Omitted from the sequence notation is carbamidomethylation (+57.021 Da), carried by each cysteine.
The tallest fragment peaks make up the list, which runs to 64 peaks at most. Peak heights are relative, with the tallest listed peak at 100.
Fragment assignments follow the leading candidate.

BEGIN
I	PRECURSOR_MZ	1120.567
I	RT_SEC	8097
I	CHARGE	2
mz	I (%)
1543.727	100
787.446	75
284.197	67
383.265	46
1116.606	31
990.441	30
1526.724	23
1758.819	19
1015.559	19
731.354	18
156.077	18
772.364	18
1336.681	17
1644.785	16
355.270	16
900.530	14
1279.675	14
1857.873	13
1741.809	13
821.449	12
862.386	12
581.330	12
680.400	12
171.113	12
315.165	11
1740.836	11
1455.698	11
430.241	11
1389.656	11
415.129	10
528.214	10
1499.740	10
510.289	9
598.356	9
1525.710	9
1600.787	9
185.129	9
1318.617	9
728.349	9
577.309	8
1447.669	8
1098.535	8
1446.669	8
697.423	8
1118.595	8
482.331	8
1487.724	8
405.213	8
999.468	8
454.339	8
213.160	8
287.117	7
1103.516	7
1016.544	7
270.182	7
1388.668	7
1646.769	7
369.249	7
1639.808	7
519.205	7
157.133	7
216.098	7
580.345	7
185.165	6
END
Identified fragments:
m/z 156.077: y1 +H
m/z 287.117: y2 +M
m/z 519.205: y4 +TM
m/z 862.386: y7 +TEL
m/z 990.441: y9 +GA
m/z 1103.516: y10 +I
m/z 1318.617: y12 +NT
m/z 1389.656: y13 +A
m/z 1446.669: y14 +G
m/z 1543.727: y15 +P
m/z 772.364: y15 2+
m/z 1644.785: y16 +T
m/z 1758.819: y17 +N
m/z 1857.873: y18 +V
m/z 171.113: b2 +GI
m/z 284.197: b3 +L
m/z 383.265: b4 +V
m/z 482.331: b5 +V
m/z 697.423: b7 +NT
m/z 1525.710: y15-H2O
m/z 1741.809: y17-NH3
m/z 680.400: b7-NH3
m/z 355.270: a4
m/z 454.339: a5
m/z 185.165: internal-LV-CO
m/z 213.160: internal-LV
m/z 216.098: internal-NT
m/z 315.165: internal-VNT
m/z 1447.669: y14 iso1
Suggested sequence: GILVVNTPGANTIGATELTMMH
Est. probability: 90%
Mods: none | Calculated mass: 2239.1341 Da | Matched intensity: 53% | Protein match: D-3-phosphoglycerate dehydrogenase (serA, O67741) | Protein positions: 88-109 | Neutral mass: 2239.119 Da

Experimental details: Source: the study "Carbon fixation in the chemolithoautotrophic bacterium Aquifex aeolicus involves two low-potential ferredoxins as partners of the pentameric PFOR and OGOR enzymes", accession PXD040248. The analysed material came from Aquifex aeolicus. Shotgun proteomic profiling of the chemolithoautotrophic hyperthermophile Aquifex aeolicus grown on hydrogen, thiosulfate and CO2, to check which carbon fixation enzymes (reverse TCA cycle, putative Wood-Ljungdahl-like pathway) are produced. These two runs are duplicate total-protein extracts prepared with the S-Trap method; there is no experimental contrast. Protein cleavage by trypsin. Instrument: Q Exactive; fragmentation: HCD.